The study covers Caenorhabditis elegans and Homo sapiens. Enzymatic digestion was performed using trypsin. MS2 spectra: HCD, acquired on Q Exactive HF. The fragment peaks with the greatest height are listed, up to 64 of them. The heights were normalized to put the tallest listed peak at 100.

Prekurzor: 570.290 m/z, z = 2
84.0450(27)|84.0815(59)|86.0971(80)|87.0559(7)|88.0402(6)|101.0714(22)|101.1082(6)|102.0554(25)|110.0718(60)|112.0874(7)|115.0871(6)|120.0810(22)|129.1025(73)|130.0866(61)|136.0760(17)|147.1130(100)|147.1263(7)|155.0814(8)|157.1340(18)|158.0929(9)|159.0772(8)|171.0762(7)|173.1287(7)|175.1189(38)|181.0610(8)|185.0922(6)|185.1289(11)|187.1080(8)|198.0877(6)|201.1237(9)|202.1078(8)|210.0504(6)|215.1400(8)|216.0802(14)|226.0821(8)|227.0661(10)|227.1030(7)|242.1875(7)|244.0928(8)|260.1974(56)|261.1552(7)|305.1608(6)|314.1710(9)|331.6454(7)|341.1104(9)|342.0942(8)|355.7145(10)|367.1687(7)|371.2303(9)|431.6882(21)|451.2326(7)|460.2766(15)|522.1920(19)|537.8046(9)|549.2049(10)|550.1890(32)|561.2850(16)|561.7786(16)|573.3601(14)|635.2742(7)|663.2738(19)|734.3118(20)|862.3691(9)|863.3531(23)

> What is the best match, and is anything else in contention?
QDDAHLAELK
Confidence in the match: very high, 99%
Other contenders: none

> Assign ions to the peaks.
84.0450 → imm. E-H2O
84.0815 → imm. K-NH3
86.0971 → imm. L/I
88.0402 → imm. D
101.0714 → a1
101.1082 → imm. K
102.0554 → imm. E
110.0718 → imm. H
129.1025 → y1-H2O
130.0866 → y1-NH3
147.1130 → y1
157.1340 → LA-CO internal
185.1289 → LA internal
226.0821 → b2-H2O
227.0661 → b2-NH3
242.1875 → y2-H2O
244.0928 → b2
260.1974 → y2
314.1710 → LAE internal
331.6454 → b6-H2O^2
341.1104 → b3-H2O
342.0942 → b3-NH3
355.7145 → y6^2
367.1687 → b7-H2O^2
371.2303 → y3-H2O
431.6882 → b8-H2O^2
451.2326 → HLAE internal
460.2766 → y4
549.2049 → b5-H2O
550.1890 → b5-NH3
561.2850 → parent-H2O^2
561.7786 → parent-NH3^2
573.3601 → y5
663.2738 → b6-NH3
734.3118 → b7-NH3
862.3691 → b8-H2O
863.3531 → b8-NH3

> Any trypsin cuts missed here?
Missed sites: 0.

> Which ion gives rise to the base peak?
m/z: 147.1130 | Ion: y1 | Description: the last residue (K), charge 1+